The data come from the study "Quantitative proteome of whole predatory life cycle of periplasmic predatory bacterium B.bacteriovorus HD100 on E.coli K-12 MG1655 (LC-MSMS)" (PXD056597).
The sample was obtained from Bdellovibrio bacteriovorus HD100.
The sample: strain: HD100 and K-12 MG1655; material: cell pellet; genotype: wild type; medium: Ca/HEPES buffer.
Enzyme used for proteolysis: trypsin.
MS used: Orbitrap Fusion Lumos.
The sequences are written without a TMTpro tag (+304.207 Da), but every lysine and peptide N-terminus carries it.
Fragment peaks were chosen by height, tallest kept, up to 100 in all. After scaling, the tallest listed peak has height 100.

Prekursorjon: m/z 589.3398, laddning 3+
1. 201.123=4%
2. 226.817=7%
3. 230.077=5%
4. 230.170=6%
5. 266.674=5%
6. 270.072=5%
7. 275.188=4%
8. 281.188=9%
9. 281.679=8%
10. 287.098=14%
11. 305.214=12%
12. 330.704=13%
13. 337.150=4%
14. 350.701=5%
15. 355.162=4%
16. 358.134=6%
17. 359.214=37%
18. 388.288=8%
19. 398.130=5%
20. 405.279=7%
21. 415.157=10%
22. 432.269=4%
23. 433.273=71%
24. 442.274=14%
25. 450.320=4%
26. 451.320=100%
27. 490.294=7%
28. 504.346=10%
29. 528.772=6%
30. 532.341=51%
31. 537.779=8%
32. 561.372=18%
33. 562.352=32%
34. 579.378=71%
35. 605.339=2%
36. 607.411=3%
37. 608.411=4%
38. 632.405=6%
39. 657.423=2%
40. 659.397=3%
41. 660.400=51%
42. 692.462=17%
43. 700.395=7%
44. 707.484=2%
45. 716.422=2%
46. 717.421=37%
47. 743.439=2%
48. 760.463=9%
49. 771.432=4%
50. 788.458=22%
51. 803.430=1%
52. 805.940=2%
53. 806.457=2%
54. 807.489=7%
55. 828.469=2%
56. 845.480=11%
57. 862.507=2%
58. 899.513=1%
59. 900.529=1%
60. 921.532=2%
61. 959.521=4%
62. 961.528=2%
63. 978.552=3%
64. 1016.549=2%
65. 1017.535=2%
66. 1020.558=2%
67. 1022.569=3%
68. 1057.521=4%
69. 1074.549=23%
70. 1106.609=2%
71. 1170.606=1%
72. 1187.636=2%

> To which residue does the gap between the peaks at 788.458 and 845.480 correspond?
Observed difference: 57.022. Matching residue: glycine (G). Residue mass: 57.021.

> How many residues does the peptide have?
A total of 11 residues.

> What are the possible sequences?
QVQGAGNDLQK (firm)

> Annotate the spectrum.
451.320 is y1, 579.378 is y2, 692.462 is y3, 807.489 is y4, 921.532 is y5, 978.552 is y6, 1106.609 is y8, 433.273 is b1, 532.341 is b2, 660.400 is b3, 717.421 is b4, 788.458 is b5, 845.480 is b6, 959.521 is b7, 1074.549 is b8, 1187.636 is b9, 561.372 is y2-H2O, 562.352 is y2-NH3, 281.679 is y2-NH3^2+, 961.528 is y6-NH3, 700.395 is b4-NH3, 771.432 is b5-NH3, 1057.521 is b8-NH3, 1170.606 is b9-NH3, 405.279 is a1, 504.346 is a2, 632.405 is a3, 760.463 is a5, 230.077 is ND internal, 287.098 is GND internal, 358.134 is AGND internal, 305.214 is intact tag

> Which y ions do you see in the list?
y1, y2, y3, y4, y5, y6 and y8.

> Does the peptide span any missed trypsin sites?
No.

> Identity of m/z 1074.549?
m/z 1074.549: b8, the first 8 residues (QVQGAGND), charge 1+.

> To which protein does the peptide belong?
TIGR03545 family protein (Bd2946, Q6MJ40), residues 264 to 274.